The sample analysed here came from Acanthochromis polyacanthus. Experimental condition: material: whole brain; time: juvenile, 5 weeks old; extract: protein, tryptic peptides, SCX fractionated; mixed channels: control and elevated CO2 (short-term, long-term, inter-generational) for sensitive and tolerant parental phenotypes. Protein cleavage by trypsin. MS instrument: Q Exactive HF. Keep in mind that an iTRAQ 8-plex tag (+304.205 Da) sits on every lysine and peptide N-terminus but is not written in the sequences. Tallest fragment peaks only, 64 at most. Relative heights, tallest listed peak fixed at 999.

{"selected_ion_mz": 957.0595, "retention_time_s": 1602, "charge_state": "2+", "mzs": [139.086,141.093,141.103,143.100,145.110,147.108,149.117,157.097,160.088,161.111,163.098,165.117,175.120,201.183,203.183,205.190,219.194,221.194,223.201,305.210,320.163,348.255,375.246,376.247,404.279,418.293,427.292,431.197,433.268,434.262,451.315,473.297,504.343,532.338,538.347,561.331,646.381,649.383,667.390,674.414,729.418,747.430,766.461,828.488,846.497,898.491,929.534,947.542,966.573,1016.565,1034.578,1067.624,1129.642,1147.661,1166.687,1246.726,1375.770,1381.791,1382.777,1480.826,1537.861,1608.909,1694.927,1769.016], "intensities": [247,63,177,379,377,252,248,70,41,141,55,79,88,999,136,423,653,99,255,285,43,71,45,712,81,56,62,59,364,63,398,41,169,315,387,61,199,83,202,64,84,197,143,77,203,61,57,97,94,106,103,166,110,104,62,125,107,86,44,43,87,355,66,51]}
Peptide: AGVNTVTSLVESK
Confidence: high, 99%
Calculated monoisotopic mass: 1912.1091 Da | Cleavages seen: 12 of 12 | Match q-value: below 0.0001 | Source protein: 60S ribosomal protein L7a (A0A3Q1GT63) | Organism: Acanthochromis polyacanthus
Interpreted peaks: 376.25 [b1] | 451.32 [y1] | 538.35 [y2] | 433.27 [b2] | 532.34 [b3] | 305.21 [intact tag] | 846.50 [b6] | 667.39 [y3] | 646.38 [b4] | 747.43 [b5] | 504.34 [a3] | 1067.62 [y7] | 766.46 [y4] | 1246.73 [b10] | 1129.64 [b9-H2O] | 1375.77 [b11] | 1016.57 [b8-H2O] | 1147.66 [b9] | 1034.58 [b8] | 947.54 [b7] | 966.57 [y6] | 1537.86 [y12] | 1381.79 [y10] | 729.42 [b5-H2O] | 649.38 [y3-H2O] | 828.49 [b6-H2O] | 348.26 [a1] | 157.10 [internal-GV] | 1166.69 [y8] | 929.53 [b7-H2O] | 1480.83 [y11]